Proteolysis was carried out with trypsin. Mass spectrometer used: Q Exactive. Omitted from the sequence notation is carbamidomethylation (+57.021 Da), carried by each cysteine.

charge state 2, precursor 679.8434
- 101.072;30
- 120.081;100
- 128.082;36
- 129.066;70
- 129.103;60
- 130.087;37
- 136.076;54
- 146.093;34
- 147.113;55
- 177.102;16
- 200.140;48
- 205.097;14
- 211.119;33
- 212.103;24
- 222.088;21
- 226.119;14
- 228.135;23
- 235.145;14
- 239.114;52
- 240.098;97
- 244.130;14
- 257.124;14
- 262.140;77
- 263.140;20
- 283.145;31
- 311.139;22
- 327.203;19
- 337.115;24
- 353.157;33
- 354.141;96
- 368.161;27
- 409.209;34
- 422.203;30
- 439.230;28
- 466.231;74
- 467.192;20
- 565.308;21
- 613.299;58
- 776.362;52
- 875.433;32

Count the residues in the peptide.
11 residues.

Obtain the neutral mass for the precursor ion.
A neutral mass of 1357.672 Da follows from (m/z − 1.00728) × 2.

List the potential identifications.
QQNIVYFGFDK
Confidence: 99%

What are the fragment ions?
147.11 y1, 262.14 y2, 409.21 y3, 466.23 y4, 613.30 y5, 776.36 y6, 875.43 y7, 257.12 b2, 129.10 y1-H2O, 130.09 y1-NH3, 244.13 y2-H2O, 239.11 b2-H2O, 240.10 b2-NH3, 353.16 b3-H2O, 354.14 b3-NH3, 565.31 b5-H2O, 101.07 a1, 177.10 internal FG-CO, 200.14 internal NI-CO, 205.10 internal FG, 228.14 internal NI, 235.15 internal VY-CO, 263.14 internal VY, 283.15 internal YF-CO, 311.14 internal YF, 327.20 internal NIV, 368.16 internal YFG, 467.19 internal FGFD, 120.08 immonium F, 136.08 immonium Y

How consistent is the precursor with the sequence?
The error is +4.1 ppm relative to the theoretical m/z of 679.8406.

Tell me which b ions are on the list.
b2.

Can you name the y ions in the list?
y1, y2, y3, y4, y5, y6 and y7.